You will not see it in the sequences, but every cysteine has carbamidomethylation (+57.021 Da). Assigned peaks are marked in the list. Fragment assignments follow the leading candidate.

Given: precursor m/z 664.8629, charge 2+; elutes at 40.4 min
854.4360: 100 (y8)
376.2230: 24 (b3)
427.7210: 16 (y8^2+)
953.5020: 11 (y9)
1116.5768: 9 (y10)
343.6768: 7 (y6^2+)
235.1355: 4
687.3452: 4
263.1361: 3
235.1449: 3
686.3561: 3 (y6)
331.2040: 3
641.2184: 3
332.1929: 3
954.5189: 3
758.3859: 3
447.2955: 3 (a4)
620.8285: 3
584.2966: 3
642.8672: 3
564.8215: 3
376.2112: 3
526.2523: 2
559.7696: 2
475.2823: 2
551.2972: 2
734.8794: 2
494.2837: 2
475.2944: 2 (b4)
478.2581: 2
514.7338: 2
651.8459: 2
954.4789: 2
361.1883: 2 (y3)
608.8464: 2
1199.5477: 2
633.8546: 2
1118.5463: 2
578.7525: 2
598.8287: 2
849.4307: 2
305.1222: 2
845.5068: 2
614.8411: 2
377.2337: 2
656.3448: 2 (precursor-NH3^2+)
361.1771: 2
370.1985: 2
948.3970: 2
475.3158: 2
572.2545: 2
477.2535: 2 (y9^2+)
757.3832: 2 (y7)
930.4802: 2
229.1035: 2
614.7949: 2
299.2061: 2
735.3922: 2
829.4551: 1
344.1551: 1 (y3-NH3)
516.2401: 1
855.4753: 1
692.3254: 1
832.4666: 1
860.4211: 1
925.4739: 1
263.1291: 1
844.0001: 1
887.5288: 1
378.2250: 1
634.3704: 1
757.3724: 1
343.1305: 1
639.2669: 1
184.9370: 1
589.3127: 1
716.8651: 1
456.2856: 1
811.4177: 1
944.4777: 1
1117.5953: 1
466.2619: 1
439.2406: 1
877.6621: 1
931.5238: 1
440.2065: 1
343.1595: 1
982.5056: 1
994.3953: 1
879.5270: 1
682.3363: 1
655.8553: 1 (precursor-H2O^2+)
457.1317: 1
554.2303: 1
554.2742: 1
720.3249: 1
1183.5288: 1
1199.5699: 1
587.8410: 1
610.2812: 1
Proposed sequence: LVYVPAPEVEGR (prob. 0.99)
Mass error: -1.8 ppm | Intensity explained: 54% | Backbone bonds with an ion: 6 of 11 | Order taken from the database: L1-V2, P7-V9, E10-R12

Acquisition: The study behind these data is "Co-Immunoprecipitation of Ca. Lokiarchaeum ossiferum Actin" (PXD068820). Taxon: Candidatus Lokiarchaeum ossiferum. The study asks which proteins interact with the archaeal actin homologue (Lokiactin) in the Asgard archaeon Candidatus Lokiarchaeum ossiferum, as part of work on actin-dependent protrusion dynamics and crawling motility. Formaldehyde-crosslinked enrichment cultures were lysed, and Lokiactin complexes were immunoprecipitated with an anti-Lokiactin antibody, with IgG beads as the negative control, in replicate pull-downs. Sample conditions: material: formaldehyde-crosslinked cell lysate; treatment: anti-Lokiactin antibody pull-down; extract: immunoprecipitation, on-bead digest. Digest: trypsin. The instrument in this experiment was timsTOF HT.